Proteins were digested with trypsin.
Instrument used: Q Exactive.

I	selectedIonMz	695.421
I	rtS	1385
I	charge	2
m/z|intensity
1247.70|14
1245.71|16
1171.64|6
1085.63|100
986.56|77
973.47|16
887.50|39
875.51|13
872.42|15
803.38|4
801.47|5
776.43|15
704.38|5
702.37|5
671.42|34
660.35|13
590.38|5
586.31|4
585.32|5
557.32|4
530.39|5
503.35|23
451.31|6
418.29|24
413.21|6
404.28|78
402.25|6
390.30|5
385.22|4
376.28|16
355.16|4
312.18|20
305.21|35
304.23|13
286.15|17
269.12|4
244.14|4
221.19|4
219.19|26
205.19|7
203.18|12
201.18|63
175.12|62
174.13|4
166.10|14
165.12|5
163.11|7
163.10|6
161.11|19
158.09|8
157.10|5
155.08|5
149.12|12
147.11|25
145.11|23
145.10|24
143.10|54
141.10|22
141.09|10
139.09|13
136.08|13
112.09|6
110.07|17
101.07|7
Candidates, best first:
1. [+304.2054]-VVSEGVLVQR, 99%
Monoisotopic mass: 1388.8294 Da
Bond coverage: 8 of 9
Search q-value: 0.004
From protein: Complement C3 (Q6UAQ6)
Protein positions: 912-921
Species: Ctenopharyngodon idella
Observed mass: 1388.827 Da
Peak assignments: [(404.28, "b1"), (986.56, "y9"), (175.12, "y1"), (887.50, "y8"), (671.42, "y6"), (503.35, "b2"), (286.15, "y2-NH3"), (376.28, "a1"), (776.43, "b5"), (875.51, "b6"), (158.09, "y1-NH3"), (101.07, "Imm-Q"), (112.09, "Imm-R-NH3"), (402.25, "y3"), (590.38, "b3"), (385.22, "y3-NH3")]